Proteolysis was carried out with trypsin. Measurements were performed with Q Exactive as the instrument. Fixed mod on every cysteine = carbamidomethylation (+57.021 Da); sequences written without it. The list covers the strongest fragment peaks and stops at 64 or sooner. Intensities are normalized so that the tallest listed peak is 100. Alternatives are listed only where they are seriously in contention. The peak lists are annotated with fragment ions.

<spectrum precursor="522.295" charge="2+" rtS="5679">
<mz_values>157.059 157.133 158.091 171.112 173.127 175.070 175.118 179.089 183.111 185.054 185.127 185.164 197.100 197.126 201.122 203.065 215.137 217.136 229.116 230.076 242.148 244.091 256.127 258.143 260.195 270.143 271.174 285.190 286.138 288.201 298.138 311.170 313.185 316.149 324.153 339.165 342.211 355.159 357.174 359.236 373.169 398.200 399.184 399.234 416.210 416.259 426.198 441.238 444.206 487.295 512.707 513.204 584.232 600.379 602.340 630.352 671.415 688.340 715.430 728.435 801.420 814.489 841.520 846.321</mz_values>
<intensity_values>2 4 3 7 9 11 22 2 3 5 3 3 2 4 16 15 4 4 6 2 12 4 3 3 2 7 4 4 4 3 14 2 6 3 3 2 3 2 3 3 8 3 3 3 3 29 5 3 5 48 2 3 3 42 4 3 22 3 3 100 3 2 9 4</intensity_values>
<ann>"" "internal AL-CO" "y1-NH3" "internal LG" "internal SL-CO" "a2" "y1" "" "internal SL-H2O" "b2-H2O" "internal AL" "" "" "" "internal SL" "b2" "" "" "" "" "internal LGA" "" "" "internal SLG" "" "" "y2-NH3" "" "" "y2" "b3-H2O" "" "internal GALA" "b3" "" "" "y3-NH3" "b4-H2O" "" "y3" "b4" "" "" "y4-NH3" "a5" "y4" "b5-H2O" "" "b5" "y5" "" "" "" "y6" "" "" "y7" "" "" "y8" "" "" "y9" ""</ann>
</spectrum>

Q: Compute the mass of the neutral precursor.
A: Applying (m/z − 1.00728) × 2 yields 1042.575 Da.

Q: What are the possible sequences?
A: DSLGALAGAIR
Chance of being right: 99%

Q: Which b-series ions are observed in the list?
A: b2, b3, b4 and b5.